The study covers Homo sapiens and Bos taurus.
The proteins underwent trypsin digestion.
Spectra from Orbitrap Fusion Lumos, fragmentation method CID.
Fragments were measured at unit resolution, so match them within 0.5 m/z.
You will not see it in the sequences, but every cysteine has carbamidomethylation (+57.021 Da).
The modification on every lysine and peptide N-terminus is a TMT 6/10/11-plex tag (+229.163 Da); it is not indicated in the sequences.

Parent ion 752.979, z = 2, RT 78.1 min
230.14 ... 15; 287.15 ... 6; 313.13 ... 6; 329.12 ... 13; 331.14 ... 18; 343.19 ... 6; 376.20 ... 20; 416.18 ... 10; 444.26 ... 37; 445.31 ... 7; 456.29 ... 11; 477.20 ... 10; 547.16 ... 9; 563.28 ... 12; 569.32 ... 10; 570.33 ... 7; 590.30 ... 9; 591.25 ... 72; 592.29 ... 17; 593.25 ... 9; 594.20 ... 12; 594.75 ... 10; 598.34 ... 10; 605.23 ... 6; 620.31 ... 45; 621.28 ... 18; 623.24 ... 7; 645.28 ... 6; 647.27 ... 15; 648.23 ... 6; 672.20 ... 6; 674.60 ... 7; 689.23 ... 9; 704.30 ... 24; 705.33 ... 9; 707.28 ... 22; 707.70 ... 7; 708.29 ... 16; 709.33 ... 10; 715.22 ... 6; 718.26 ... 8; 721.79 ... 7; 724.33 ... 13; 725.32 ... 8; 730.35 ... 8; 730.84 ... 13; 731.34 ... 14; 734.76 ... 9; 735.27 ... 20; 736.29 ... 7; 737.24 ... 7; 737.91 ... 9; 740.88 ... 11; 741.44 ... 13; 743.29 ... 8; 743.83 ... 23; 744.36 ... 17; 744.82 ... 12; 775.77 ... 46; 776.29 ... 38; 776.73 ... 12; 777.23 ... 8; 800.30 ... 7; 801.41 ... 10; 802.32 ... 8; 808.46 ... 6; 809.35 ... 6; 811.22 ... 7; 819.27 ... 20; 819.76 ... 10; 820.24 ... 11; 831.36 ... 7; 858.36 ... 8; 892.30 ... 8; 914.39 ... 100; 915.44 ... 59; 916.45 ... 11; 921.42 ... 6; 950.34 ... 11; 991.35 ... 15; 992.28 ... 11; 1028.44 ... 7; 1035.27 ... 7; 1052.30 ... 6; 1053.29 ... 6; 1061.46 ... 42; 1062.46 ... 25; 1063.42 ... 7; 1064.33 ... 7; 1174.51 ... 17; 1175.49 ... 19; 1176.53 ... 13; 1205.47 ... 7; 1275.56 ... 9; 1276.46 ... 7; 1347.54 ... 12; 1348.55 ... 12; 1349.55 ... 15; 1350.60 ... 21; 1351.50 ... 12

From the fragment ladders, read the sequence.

Precursor record: m/z 752.979 | charge 2+ | neutral mass 1503.943 Da.

We read the y series from the C-terminus, starting from water plus a proton (19.018):
y1 376.20: +357.18 = K(+229.16)
y2 477.20: +101.00 = T
y3 590.30: +113.10 = L/I
y4 647.27: +56.97 = G
y5 704.30: +57.03 = G
y7 914.39: +210.09 = tentatively L/I + P, order unknown
y8 1061.46: +147.07 = F
y9 1174.51: +113.05 = L/I
Gap from the last y ion to MH+: 330.44 = T with the terminal +229.16

b series, read from the N-terminus, starting from a proton (1.007):
b1 331.14: +330.13 = T with the terminal +229.16
b2 444.26: +113.12 = L/I
b3 591.25: +146.99 = F
b5 801.41: +210.16 = tentatively L/I + P, order unknown
b6 858.36: +56.95 = G
b8 1028.44: +170.08 = tentatively A + V, or G + L/I, order unknown
Mass difference, last b ion to MH+ minus H2O: 458.50 = tentatively K(+229.16) + T, order unknown

Together the steps give TLF[210.16 Da]GGLTK, with each open stretch written as its mass. Any L could be I.

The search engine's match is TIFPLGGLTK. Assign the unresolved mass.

210.16: PL, 210.137 by calculation
Peptide mass: 1503.943 Da (calculated).

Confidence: 99%
Annotation:
| m/z | ion |
|---|---|
| 331.14 | b1 |
| 376.20 | y1 |
| 416.18 | a2 |
| 444.26 | b2 |
| 445.31 | b2 iso1 |
| 477.20 | y2 |
| 563.28 | a3 |
| 590.30 | y3 |
| 591.25 | b3 |
| 592.29 | b3 iso1 |
| 647.27 | y4 |
| 648.23 | y4 iso1 |
| 704.30 | y5 |
| 705.33 | y5 iso1 |
| 743.83 | prec-H2O^2+ |
| 800.30 | y6-NH3 |
| 801.41 | b5 |
| 858.36 | b6 |
| 914.39 | y7 |
| 1028.44 | b8 |
| 1061.46 | y8 |
| 1062.46 | y8 iso1 |
| 1174.51 | y9 |